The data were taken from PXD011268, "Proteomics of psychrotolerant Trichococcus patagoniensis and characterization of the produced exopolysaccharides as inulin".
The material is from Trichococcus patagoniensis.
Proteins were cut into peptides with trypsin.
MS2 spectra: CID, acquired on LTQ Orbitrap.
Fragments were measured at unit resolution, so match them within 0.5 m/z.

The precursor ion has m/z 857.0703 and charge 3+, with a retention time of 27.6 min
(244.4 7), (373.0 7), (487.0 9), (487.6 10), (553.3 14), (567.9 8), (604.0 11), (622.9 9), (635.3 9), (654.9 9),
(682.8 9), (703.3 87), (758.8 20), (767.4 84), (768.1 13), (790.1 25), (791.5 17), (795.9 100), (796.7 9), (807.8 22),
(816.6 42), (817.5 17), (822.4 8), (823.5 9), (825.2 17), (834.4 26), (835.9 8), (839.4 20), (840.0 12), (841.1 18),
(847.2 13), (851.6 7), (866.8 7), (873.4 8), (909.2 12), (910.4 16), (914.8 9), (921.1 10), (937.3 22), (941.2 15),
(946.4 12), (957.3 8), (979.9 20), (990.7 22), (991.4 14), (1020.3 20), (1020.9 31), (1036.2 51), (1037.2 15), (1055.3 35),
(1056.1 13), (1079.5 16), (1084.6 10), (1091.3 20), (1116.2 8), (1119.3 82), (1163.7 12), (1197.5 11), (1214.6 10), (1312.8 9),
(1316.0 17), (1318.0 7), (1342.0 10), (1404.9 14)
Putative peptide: AIFGAEYANVQPHSGSQANM[+15.9949]AAYR (confidence 0.99)
Modified residues: oxidation on M20
Molecular formula: C111H165N33O36S
Bond coverage: 12 of 23
Taxon: Trichococcus patagoniensis
Matched peaks: {"654.9": "y12++", "703.3": "y13++", "767.4": "y14++", "795.9": "y22+++", "816.6": "y15++", "823.5": "b8", "914.8": "b18++", "937.3": "b9", "991.4": "y18++", "1036.2": "b10 or b20-H2O++", "1055.3": "y19++", "1084.6": "y10", "1091.3": "y20++", "1119.3": "y21++"}